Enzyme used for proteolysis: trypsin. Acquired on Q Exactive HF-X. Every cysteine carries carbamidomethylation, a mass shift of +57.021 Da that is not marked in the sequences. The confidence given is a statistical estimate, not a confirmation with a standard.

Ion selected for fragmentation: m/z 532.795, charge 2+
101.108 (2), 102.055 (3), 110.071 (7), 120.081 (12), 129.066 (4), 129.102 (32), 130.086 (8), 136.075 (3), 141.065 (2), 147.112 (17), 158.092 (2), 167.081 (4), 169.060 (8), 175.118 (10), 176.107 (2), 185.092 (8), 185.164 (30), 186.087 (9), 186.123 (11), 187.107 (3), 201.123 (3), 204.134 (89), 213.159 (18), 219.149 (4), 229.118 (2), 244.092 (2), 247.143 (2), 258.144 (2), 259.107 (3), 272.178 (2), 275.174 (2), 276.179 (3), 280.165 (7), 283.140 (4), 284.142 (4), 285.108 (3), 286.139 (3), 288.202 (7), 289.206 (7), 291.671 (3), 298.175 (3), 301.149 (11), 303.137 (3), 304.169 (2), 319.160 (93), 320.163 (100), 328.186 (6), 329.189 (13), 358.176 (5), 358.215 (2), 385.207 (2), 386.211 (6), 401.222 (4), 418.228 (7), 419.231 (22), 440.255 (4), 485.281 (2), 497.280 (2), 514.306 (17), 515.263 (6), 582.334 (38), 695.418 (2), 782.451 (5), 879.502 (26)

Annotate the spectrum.
175.118 [y1], 485.281 [y5], 582.334 [y6], 291.671 [y6^2], 695.418 [y7], 782.451 [y8], 879.502 [y9], 440.255 [y9^2], 186.087 [b2], 283.140 [b3], 169.060 [b2-NH3], 158.092 [a2]

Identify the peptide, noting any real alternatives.
1) GQPSIPGGPVR (0.99)